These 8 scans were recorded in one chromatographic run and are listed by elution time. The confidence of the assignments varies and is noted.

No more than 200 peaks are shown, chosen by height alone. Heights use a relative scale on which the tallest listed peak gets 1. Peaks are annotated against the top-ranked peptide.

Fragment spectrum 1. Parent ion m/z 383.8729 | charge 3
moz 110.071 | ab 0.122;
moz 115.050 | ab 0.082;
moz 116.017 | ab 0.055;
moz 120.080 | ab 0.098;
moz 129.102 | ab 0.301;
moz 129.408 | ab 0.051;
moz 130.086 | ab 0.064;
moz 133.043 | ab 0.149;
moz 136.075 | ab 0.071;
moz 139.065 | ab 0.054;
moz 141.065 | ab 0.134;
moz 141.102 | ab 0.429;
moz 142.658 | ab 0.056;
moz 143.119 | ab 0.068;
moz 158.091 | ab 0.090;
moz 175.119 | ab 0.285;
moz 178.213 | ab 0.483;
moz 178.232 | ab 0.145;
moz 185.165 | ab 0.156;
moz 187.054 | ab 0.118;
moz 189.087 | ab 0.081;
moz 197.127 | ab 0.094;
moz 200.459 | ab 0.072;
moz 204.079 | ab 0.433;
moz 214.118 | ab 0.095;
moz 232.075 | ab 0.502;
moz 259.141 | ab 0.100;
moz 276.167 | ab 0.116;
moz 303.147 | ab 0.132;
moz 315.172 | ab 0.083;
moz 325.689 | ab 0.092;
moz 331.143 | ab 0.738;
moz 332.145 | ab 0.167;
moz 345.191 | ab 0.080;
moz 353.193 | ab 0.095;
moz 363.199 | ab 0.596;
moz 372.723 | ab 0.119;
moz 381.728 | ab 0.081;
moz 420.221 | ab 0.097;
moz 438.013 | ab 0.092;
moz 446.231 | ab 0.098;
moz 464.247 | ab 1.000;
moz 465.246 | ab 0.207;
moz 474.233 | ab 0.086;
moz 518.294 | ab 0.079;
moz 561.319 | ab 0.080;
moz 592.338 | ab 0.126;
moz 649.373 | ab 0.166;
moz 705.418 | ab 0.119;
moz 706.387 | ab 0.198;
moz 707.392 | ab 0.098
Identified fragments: 175.12 y1+ +R | 276.17 y2+ +T | 363.20 y3+ +S | 464.25 y4+ +T | 706.39 y5+ +K(gg) | 232.08 b2+ +C(cam)A | 331.14 b3+ +V | 158.09 y1-NH3+ | 259.14 y2-NH3+ | 345.19 y3-H2O+ | 446.23 y4-H2O+ | 133.04 a1+ | 204.08 a2+ | 303.15 a3+ | 189.09 internal TS | 332.15 b3+ isotope | 465.25 y4+ isotope | 707.39 y5+ isotope
Ranking:
1) C(cam)AVIK(gg)TSTR (99%)

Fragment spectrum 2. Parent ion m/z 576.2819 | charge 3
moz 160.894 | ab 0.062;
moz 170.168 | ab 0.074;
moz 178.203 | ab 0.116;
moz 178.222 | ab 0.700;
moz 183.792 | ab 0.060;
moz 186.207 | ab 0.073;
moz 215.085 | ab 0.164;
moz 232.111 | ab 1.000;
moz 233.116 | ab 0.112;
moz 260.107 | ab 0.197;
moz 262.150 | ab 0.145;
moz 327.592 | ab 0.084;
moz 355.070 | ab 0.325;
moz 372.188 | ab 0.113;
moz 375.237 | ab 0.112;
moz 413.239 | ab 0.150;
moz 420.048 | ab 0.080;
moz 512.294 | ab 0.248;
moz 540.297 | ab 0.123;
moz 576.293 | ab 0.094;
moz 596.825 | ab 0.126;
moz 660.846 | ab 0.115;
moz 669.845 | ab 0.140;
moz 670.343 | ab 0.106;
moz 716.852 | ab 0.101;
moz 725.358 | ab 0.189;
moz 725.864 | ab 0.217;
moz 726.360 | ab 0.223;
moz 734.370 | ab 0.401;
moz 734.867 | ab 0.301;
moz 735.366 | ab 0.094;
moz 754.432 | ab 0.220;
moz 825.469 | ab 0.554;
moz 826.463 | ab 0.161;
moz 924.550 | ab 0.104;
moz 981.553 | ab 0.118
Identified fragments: 262.15 y2+ +SR | 375.24 y3+ +I | 512.29 y4+ +H | 754.43 y5+ +K(gg) | 825.47 y6+ +A | 413.24 y6++ | 924.55 y7+ +V | 981.55 y8+ +G | 669.85 y11++ +ENN | 734.37 y12++ +E | 260.11 b2+ +C(cam)V | 660.85 y11-H2O++ | 725.36 y12-H2O++ | 725.86 y12-NH3++ | 232.11 a2+ | 233.12 a2+ isotope | 670.34 y11++ isotope | 726.36 y12-NH3++ isotope | 734.87 y12++ isotope | 735.37 y12++ 2nd isotope
Ranking:
1) C(cam)VEENNGVAK(gg)HISR (99%)

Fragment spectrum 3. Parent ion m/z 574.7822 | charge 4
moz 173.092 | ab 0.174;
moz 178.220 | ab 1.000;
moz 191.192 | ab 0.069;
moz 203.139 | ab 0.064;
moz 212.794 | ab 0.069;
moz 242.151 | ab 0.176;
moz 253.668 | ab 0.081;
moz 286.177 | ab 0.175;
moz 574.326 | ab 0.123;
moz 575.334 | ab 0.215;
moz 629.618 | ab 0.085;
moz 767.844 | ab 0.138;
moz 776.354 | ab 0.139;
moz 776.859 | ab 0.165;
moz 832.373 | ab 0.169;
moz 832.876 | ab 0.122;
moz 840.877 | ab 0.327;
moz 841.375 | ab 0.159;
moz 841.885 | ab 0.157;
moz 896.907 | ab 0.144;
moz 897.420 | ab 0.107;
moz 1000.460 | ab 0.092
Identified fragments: 203.14 y2+ +IA | 173.09 b2+ +TA | 286.18 b3+ +L
Ranking:
1) TALQPLK(gg)HSDSKEDDGQEIA (30%)
2) TALQPLKHSDSK(gg)EDDGQEIA (30%)

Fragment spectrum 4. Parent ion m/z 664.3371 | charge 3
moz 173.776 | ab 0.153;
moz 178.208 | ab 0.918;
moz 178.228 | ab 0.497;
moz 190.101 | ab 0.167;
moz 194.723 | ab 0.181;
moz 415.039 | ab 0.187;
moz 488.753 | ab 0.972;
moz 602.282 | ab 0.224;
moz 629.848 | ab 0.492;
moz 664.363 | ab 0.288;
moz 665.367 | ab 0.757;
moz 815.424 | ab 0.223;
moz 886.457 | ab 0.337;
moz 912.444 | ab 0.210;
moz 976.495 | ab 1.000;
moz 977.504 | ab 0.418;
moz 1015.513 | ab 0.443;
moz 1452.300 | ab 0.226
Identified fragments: 976.50 y8+ | 488.75 y8++ | 815.42 b6+ | 886.46 b7+ +A | 1015.51 b8+ +E | 602.28 internal PEEFV | 977.50 y8+ isotope
Ranking:
1) SK(gg)KVEEAEPEEFVVEK (30%)
2) SKK(gg)VEEAEPEEFVVEK (25%)

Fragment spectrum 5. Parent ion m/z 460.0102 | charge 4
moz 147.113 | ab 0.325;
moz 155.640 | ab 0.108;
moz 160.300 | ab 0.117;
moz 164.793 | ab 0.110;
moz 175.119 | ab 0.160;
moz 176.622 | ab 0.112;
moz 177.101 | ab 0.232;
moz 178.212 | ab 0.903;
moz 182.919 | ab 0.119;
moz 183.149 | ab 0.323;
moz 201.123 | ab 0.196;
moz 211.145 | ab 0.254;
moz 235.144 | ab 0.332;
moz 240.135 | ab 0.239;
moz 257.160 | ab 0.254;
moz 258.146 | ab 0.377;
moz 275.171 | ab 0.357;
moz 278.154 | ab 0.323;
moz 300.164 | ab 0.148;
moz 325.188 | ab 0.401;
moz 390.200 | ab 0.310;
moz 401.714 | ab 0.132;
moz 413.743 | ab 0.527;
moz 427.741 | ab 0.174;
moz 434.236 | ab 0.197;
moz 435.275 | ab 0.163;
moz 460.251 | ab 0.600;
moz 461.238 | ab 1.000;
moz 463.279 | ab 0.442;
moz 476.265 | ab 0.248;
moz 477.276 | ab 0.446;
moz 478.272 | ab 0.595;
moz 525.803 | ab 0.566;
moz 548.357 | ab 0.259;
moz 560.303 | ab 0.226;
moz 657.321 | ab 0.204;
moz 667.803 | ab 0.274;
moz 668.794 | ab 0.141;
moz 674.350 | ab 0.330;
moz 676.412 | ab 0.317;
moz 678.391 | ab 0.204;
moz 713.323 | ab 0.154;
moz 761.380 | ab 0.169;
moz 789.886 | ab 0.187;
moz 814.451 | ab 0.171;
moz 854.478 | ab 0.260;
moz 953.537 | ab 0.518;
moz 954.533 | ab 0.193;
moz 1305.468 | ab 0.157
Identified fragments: 147.11 y1+ +K | 275.17 y2+ +Q | 390.20 y3+ +D | 560.30 y5+ +VA | 674.35 y6+ +N | 854.48 b7+ | 427.74 b7++ | 953.54 b8+ +V | 477.28 b8++ | 525.80 b9++ +P | 257.16 y2-H2O+ | 258.15 y2-NH3+ | 657.32 y6-NH3+ | 434.24 y8-NH3++ | 325.19 internal PLN | 954.53 b8+ isotope
Ranking:
1) K(gg)ESKGPIVPLNVADQK (85%)
2) KESK(gg)GPIVPLNVADQK (10%)

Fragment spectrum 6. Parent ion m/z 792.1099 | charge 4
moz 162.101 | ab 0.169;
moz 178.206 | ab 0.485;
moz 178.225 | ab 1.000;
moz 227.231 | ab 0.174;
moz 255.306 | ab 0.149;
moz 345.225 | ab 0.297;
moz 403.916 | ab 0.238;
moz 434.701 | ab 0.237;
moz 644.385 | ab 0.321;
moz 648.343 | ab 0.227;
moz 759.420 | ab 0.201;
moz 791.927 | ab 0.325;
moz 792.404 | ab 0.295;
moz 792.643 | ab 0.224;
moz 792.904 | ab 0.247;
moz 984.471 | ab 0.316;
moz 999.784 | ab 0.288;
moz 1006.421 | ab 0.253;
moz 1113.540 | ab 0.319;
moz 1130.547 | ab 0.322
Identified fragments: 345.23 y3+ +GIR | 644.39 y5+ +GK(gg) | 1130.55 y9+ | 1006.42 y16++ | 1113.54 y9-NH3+
Ranking:
1) VAPYRPDQQVEEDDDFMDENQGK(gg)GIR (60%)

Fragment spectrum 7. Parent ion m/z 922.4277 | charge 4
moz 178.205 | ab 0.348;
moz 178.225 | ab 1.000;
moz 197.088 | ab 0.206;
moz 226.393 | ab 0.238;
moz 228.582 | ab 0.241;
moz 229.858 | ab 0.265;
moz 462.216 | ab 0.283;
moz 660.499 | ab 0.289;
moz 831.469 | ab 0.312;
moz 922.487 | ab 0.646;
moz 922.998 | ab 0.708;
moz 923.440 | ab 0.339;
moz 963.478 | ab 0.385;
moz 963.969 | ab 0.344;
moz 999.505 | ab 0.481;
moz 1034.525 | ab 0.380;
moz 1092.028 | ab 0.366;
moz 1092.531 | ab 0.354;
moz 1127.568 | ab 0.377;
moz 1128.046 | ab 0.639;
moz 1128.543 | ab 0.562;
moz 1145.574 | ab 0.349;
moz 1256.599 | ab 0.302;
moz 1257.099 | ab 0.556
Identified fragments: 1145.57 y9+ | 963.48 y17++ | 1034.53 y19++ +AA | 1092.03 y20++ +D | 1127.57 y21++ +A | 1256.60 y23++ +EE | 1092.53 y20++ isotope | 1257.10 y23++ isotope
Ranking:
1) C(cam)FGFVTYSNVEEADAAM(ox)AASPHAVDGNTVELK(gg)R (60%)

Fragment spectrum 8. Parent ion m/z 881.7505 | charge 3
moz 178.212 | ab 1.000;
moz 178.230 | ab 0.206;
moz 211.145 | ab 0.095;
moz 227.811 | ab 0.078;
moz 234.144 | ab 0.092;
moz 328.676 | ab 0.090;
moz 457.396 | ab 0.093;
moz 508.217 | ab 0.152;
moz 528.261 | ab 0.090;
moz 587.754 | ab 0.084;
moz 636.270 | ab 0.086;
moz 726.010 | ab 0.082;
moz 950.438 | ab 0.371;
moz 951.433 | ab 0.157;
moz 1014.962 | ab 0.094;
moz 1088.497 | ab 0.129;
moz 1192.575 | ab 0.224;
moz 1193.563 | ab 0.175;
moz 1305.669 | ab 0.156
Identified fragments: 234.14 y2+ +SK | 508.22 y4+ +NC(cam) | 636.27 y5+ +Q | 950.44 y8+ +SNL | 1192.58 y9+ +K(gg) | 1305.67 y10+ +L | 951.43 y8+ isotope
Ranking:
1) DSGPLFNTDYDILK(gg)SNLQNC(cam)SK (90%)

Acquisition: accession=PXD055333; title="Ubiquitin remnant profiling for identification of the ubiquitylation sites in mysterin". The origin of the sample is Homo sapiens. Proteins were proteolysed with trypsin. Note that the data were acquired on Orbitrap Fusion Lumos with HCD fragmentation.